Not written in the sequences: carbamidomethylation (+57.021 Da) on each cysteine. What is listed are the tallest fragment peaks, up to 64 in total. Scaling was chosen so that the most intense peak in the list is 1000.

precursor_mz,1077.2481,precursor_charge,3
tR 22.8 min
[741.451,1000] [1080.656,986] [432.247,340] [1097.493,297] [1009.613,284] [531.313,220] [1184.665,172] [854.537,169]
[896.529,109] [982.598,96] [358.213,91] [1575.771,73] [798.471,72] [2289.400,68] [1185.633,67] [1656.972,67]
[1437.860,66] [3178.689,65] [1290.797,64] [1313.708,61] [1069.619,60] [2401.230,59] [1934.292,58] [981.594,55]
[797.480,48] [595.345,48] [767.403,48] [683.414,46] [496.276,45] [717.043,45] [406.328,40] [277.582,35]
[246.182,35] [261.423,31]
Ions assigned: 246.182 -> y2; 432.247 -> y4; 531.313 -> y5; 741.451 -> y7; 854.537 -> y8; 982.598 -> y10; 1069.619 -> y11; 1184.665 -> y12; 1313.708 -> y13; 683.414 -> b7; 896.529 -> b10; 1009.613 -> b11; 1080.656 -> b12; 1290.797 -> b14; 1437.860 -> b15; 358.213 -> int PIF; 496.276 -> int PIVAD; 595.345 -> int PIVADV
Rank 1: RSGGIVIGGVIAPIFFATCEDSGALPIVADVK
How sure: fairly high
Mods: only the fixed ones
Molecular formula: C146H237N37O43S
Calculated monoisotopic mass: 3228.7217 Da
Precursor mass error: +0.2 ppm
Share of listed intensity explained: 78%
Bond coverage: 15 of 31
From protein: Aconitate hydratase B (acnB, P56418)
Location: 261-292
Species: Helicobacter pylori
Observed mass: 3228.722 Da
Order not shown by the fragments: R1-I7, G8-V10, P13-I14, F16-C19, G23-A24, P26-I27, A29-D30, V31-K32

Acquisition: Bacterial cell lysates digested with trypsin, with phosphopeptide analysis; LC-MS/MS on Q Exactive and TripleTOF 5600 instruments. Sample details: organism: Helicobacter pylori. Proteins were cut into peptides with trypsin.